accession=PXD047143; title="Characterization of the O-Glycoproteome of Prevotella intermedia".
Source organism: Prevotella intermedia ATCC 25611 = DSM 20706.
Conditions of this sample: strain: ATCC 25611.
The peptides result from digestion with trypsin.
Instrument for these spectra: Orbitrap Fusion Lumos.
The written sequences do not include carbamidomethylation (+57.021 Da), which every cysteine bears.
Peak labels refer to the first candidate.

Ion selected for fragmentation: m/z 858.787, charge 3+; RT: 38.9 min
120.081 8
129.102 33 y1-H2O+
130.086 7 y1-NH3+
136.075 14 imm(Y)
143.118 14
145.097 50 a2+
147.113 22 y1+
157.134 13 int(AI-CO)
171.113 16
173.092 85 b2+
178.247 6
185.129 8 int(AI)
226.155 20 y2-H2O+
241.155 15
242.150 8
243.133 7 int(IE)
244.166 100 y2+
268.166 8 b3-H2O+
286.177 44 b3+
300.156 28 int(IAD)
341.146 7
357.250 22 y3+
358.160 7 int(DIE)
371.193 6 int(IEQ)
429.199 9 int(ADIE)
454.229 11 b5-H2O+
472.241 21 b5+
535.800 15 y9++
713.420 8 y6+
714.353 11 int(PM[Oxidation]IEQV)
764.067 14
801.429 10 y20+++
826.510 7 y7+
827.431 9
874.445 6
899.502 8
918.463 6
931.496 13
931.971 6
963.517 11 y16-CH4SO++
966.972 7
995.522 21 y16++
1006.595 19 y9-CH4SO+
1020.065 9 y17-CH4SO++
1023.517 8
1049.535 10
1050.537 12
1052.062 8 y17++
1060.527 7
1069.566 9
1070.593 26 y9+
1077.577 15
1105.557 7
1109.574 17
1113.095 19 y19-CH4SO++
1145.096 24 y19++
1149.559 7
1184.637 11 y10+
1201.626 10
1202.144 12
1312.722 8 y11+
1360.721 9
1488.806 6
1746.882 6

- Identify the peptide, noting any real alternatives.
  TAIADIEEQYKKNPM[Oxidation]IEQVLPK 0.99